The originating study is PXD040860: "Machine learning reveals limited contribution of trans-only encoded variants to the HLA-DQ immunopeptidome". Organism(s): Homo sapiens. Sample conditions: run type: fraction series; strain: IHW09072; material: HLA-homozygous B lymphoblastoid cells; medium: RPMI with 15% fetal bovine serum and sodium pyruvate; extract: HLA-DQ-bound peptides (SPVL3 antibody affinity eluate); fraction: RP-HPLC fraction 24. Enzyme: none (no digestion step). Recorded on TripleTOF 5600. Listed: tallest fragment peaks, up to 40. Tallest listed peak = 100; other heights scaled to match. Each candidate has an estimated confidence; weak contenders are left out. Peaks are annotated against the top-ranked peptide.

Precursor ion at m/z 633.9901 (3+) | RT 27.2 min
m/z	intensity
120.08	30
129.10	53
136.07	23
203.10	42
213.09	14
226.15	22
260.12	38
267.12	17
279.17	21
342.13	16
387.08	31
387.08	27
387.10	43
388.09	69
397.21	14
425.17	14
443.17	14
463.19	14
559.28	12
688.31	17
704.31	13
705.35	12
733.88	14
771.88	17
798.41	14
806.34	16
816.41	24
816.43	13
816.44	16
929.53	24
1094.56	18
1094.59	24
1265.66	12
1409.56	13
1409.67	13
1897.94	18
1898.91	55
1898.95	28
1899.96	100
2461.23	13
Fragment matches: 279.17 [y2+]; 798.41 [y6+]; 1094.59 [y9+]; 443.17 [b4+]; 806.34 [b7+]; 425.17 [b4-H2O+]; 120.08 [immonium F]; 136.07 [immonium Y]
Hits:
1. TPDETYVPKAFDEKLF: very likely
Modified residues: none; Cleavages seen: 4 of 15; Protein: Albumin (ALB, P02769); Organism: Bos taurus; Order not fixed by the main ion series: T1-E4, T5-V7, P8-A10, F11-K14, L15-F16